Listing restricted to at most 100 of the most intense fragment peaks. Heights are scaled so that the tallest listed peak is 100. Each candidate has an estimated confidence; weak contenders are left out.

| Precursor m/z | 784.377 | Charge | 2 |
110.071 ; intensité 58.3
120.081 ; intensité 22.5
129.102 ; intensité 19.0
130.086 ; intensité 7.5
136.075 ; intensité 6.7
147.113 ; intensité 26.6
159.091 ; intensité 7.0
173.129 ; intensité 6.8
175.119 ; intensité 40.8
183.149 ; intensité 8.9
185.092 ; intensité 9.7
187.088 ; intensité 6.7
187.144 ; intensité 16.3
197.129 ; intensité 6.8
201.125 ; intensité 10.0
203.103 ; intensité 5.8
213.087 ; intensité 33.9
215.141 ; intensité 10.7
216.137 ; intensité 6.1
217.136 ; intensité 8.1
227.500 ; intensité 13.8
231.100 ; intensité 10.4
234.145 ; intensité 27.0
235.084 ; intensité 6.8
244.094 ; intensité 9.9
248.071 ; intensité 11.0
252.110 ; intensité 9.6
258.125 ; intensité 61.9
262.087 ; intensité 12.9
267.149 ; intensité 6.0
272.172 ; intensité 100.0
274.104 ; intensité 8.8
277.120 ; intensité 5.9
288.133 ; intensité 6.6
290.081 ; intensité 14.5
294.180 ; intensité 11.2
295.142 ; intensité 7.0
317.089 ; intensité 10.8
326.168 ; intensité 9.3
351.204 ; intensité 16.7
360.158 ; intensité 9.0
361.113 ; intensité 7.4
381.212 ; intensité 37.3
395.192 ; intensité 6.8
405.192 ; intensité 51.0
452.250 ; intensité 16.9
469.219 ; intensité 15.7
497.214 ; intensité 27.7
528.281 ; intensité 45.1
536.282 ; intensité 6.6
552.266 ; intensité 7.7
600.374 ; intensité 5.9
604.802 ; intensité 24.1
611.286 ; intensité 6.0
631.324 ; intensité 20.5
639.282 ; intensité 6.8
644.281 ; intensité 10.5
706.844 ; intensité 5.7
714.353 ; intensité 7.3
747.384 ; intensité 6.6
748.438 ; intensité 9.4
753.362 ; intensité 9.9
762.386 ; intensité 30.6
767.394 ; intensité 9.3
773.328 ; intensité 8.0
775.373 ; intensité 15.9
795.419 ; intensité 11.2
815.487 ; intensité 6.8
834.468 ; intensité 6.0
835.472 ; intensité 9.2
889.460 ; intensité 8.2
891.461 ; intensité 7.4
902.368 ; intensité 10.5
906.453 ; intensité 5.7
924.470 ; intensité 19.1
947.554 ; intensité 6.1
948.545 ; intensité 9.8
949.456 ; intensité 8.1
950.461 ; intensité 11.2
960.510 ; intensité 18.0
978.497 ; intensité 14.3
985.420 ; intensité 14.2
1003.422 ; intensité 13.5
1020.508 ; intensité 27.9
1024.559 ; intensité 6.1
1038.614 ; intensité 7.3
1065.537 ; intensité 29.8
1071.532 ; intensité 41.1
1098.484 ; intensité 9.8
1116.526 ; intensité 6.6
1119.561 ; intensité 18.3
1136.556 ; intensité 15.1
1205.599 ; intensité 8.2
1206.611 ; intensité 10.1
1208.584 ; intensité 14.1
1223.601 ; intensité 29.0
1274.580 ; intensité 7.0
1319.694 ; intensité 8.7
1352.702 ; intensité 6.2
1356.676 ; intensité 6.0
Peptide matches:
  (+26)-EGFHFEETLTGFK, 85%
Calculated mass: 1566.7355 Da; Matched intensity: 32%; Bonds covered: 12 of 12; Source protein: PGM2 protein (PGM2, A6QQ11); Organism: Bos taurus; Measured neutral mass: 1566.739 Da; Order not shown by the fragments: none
Ion assignments:
imm. H 110.07
y9 1071.53
b2 213.09
b4 497.21
y1 147.11
y10++ 604.80
imm. F 120.08
y8 924.47
y1-H2O 129.10
y4 452.25
y3 351.20
prec-H2O++ 775.37
a4 469.22
b8-H2O 985.42
y10 1208.58
b8 1003.42
y2 294.18
y7 795.42
b5 644.28
b7 902.37
b9-H2O 1098.48
a2 185.09
b3 360.16
b6 773.33
y1-NH3 130.09
b11 1274.58
y9++ 536.28
y8-H2O 906.45
y12++ 706.84

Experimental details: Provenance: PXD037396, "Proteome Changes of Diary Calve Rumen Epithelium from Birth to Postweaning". Sample species: Bos taurus. Digestion of the proteins employed trypsin. Fragmentation: HCD; instrument: Q Exactive HF.